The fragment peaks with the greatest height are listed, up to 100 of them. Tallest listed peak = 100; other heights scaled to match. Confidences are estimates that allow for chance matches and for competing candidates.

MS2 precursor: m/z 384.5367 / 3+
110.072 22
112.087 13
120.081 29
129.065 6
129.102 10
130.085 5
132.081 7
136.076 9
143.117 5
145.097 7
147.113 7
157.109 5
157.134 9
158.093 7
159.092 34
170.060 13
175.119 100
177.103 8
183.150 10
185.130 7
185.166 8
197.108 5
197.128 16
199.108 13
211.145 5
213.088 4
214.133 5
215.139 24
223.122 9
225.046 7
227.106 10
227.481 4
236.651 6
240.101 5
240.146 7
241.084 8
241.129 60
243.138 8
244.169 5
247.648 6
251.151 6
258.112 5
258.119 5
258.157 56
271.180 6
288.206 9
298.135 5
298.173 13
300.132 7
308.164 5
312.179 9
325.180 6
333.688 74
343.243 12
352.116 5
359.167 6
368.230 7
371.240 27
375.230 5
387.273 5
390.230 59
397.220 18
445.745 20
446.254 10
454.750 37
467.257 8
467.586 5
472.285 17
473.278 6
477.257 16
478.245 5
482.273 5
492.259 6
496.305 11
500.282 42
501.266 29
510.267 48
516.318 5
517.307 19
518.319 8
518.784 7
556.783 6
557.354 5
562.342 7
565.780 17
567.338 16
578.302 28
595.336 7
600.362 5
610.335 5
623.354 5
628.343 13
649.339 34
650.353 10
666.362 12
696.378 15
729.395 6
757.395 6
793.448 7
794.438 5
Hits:
1. WTAPEAIAHR [near certain]
Modifications: none | Monoisotopic mass: 1150.5883 Da | Share of listed intensity explained: 18% | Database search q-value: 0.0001 | Species: Bos taurus
Ions assigned: 110.072 -> immonium H, 112.087 -> immonium R-NH3, 157.109 -> y1-H2O, 158.093 -> y1-NH3, 159.092 -> immonium W, 175.119 -> y1, 312.179 -> y2, 359.167 -> b3, 397.220 -> y7++, 496.305 -> y4, 567.338 -> y5, 696.378 -> y6

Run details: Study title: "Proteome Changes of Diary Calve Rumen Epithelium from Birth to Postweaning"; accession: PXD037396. The sample under study is from Bos taurus. Recorded for this sample: strain: Holstein; material: rumen epithelium. The proteins underwent trypsin digestion. The spectra come from Q Exactive HF, and fragmentation was by HCD.